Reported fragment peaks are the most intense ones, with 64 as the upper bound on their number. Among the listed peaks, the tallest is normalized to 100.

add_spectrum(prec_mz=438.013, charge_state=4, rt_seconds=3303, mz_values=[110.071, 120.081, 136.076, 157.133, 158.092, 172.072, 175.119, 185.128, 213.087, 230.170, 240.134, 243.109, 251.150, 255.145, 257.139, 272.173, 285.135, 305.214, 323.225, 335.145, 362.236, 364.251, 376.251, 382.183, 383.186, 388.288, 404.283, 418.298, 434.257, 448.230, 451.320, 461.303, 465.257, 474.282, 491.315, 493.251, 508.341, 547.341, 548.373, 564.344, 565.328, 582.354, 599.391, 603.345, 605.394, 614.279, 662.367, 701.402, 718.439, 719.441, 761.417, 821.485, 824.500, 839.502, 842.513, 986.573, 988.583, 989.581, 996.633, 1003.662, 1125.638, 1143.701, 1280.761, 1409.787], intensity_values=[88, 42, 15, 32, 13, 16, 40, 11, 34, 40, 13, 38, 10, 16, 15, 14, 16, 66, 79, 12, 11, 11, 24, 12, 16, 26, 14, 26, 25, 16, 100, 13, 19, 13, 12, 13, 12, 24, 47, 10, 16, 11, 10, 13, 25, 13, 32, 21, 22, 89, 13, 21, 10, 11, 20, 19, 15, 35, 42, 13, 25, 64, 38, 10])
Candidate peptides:
- [TMTpro]-LAGNLHFSGPK[TMTpro] (high, 98%)
Chemical formula: C68[13C]14H131N17[15N]4O20 | Calculated monoisotopic mass: 1748.0230 Da | Explained intensity: 28% | Cleavages seen: 5 of 10 | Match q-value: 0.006 | Source protein: AHNAK nucleoprotein (Ahnak, E9Q616) | Protein's organism: Mus musculus | Order not fixed by the main ion series: A2-H6, F7-S8
Assigned peaks: H immonium 110.071, F immonium 120.081, AGN internal 243.109, whole tag 305.214, b1 418.298, y1 451.320, y2 548.373, y3 605.394, y5-H2O 821.485, y5 839.502

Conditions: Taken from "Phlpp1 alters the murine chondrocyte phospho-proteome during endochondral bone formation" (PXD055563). Organism: Mus musculus. Recorded for this sample: material: chondrocytes; extract: total protein (unenriched); fraction: 07. The digesting enzyme was trypsin. The spectra were recorded on Orbitrap Fusion Lumos.